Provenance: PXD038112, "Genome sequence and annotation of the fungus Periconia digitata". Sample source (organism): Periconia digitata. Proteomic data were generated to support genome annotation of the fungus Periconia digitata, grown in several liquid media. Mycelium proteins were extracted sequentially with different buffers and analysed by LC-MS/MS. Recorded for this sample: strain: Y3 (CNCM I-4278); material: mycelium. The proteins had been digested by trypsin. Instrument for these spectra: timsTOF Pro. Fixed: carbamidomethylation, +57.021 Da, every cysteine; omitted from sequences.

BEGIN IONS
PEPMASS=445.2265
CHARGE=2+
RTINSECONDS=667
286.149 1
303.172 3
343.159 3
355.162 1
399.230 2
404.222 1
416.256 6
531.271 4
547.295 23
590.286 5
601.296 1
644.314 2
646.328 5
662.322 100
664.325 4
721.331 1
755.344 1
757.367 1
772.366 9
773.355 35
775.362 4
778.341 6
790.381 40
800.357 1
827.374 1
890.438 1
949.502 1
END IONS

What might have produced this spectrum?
{"VQDMIQR": "99%"}

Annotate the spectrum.
303.172 (y2+ +QR) | 416.256 (y3+ +I) | 547.295 (y4+ +M) | 662.322 (y5+ +D) | 790.381 (y6+ +Q) | 343.159 (b3+ +VQD) | 286.149 (y2-NH3+) | 399.230 (y3-NH3+) | 644.314 (y5-H2O+) | 772.366 (y6-H2O+) | 773.355 (y6-NH3+)

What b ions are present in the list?
b3.